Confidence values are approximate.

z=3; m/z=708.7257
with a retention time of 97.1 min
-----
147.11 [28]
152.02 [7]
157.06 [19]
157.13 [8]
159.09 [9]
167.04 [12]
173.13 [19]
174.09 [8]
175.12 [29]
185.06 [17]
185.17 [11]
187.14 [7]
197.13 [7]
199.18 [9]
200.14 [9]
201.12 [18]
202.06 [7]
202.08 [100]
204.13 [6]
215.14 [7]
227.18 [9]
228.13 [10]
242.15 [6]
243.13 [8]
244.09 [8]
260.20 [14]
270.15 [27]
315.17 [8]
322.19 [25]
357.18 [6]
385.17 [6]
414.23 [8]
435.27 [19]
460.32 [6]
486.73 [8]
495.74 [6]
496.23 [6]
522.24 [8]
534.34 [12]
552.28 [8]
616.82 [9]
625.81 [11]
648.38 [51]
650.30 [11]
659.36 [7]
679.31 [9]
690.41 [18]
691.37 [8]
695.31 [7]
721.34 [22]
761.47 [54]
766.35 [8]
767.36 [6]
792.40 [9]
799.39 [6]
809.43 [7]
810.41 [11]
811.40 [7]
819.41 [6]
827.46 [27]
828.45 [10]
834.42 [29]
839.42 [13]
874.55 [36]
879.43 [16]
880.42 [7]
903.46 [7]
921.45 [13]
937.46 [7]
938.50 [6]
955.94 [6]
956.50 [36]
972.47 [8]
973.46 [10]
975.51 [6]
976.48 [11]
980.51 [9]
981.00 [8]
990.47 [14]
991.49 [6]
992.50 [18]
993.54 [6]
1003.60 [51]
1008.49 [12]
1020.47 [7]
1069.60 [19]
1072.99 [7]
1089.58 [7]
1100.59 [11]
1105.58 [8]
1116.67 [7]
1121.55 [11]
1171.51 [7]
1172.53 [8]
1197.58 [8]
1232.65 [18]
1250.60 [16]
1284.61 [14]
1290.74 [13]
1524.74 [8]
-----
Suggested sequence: AQH[+57.0215]QQALSSLELLNVLFR (prob. 65%)
Measured neutral mass: 2123.155 Da
Annotated peaks: 175.12 (y1), 322.19 (y2), 435.27 (y3), 495.74 (b9-H2O++), 496.23 (b9-NH3++), 522.24 (b4), 534.34 (y4), 552.28 (b10-H2O++), 625.81 (b11++), 648.38 (y5), 650.30 (b5), 721.34 (b6), 761.47 (y6), 834.42 (b7), 874.55 (y7), 903.46 (b8-H2O), 921.45 (b8), 975.51 (b17++), 990.47 (b9-H2O), 1003.60 (y8), 1008.49 (b9), 1116.67 (y9), 1250.60 (b11), 1290.74 (y11)

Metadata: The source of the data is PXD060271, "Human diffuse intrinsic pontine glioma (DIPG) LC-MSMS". Species: Homo sapiens. enzyme=trypsin. Instrument and fragmentation method: Q Exactive HF, HCD.